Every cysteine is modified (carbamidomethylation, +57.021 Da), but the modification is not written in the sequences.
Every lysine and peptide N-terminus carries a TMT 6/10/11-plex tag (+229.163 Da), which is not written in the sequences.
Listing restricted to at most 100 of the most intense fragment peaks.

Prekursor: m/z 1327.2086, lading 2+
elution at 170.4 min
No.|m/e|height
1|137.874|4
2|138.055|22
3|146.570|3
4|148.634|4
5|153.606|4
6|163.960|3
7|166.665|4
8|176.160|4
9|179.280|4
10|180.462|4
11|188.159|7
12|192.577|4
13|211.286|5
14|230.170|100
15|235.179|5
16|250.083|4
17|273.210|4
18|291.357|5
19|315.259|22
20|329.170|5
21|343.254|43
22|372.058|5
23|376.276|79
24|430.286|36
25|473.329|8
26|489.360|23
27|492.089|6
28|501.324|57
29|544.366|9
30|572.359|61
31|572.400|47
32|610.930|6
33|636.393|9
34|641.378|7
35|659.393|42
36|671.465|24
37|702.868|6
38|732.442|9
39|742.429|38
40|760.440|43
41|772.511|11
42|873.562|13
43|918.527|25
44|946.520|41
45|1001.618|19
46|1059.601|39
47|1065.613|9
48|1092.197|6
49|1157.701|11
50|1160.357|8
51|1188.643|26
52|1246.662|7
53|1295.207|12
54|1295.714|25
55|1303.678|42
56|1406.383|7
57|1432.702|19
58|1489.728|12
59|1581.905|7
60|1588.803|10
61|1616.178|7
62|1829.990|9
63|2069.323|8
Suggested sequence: LSAASTWLEDEGVGATTVM(ox)LK 99%
Chemical formula: C111[13C]8H195N25[15N]2O38S
Error: -2.2 ppm
Intensity explained: 85%
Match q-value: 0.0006
Protein: Hypoxia up-regulated protein 1 (HYOU1, Q9Y4L1)
Protein positions: 775-795
Taxon: Homo sapiens
Measured neutral mass: 2652.403 Da
Interpreted peaks: y1 +K 376.28, y2 +L 489.36, y3 +M(ox) 636.39, y8 1065.61, b1 +L 343.25, b2 +S 430.29, b3 +A 501.32, b4 +A 572.36, b5 +S 659.39, b6 +T 760.44, b7 +W 946.52, b8 +L 1059.60, b9 +E 1188.64, b10 +D 1303.68, b11 +E 1432.70, b12 +G 1489.73, b13 +V 1588.80, y3-CH4SO 572.40, y4-CH4SO 671.47, y5-CH4SO 772.51, y6-CH4SO 873.56, y8-CH4SO 1001.62, y10-CH4SO 1157.70, y15-CH4SO 1829.99, b5-H2O 641.38, b6-H2O 742.43, a1 315.26, a3 473.33, a4 544.37, a6 732.44, a7 918.53, precursor-CH4SO++ 1295.21, cleaved tag 230.17, precursor-CH4SO++ iso1 1295.71

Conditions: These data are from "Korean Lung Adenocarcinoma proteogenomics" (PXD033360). The material is from Homo sapiens. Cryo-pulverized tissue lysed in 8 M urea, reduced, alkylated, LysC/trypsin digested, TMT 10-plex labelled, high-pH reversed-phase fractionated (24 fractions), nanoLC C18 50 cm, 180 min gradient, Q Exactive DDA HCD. Experimental condition: material: lung tissue; clinical group: never-smoker lung adenocarcinoma without EGFR or ALK alteration; extract: tryptic peptides, high-pH reversed-phase fraction, global proteome; fraction: 22. Digestion was done with trypsin. Instrument: Q Exactive; fragmentation: HCD.